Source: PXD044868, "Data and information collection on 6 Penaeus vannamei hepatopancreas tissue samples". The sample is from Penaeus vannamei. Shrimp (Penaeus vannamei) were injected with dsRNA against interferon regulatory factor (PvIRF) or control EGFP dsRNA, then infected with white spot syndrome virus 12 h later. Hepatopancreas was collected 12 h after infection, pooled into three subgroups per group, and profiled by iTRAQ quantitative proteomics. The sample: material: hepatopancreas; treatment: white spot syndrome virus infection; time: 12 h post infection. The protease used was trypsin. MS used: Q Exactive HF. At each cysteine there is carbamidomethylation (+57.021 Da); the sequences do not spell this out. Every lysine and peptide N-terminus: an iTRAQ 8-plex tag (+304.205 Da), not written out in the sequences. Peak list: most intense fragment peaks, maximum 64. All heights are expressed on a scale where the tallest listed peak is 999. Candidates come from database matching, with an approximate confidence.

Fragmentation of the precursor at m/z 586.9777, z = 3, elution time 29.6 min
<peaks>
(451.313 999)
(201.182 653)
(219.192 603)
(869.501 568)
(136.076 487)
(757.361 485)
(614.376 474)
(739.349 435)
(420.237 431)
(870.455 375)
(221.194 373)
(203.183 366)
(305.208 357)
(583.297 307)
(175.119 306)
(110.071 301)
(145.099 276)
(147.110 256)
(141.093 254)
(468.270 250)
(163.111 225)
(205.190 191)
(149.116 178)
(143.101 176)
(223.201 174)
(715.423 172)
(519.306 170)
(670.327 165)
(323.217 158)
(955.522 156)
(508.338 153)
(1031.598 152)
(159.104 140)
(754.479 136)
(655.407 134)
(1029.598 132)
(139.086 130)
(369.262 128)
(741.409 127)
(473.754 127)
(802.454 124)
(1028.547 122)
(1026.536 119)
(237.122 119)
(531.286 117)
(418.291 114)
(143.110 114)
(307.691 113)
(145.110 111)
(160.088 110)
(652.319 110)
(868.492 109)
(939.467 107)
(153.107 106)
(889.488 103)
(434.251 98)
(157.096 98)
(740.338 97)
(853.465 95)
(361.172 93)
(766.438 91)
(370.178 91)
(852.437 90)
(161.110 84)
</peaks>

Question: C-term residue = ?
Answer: Lysine [K].

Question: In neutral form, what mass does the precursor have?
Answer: 1757.911 Da, found by subtracting 1.00728 from the m/z and multiplying the difference by 3.

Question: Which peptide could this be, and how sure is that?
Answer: {"YDSSLSSTYK": 0.90}

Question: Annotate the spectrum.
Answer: 136.076: imm. Y, 305.208: whole tag, 307.691: y_2 2+, 451.313: y_1, 468.270: b_1, 583.297: b_2, 614.376: y_2, 652.319: b_3-H2O, 670.327: b_3, 715.423: y_3, 739.349: b_4-H2O, 757.361: b_4, 802.454: y_4, 852.437: b_5-H2O, 889.488: y_5, 939.467: b_6-H2O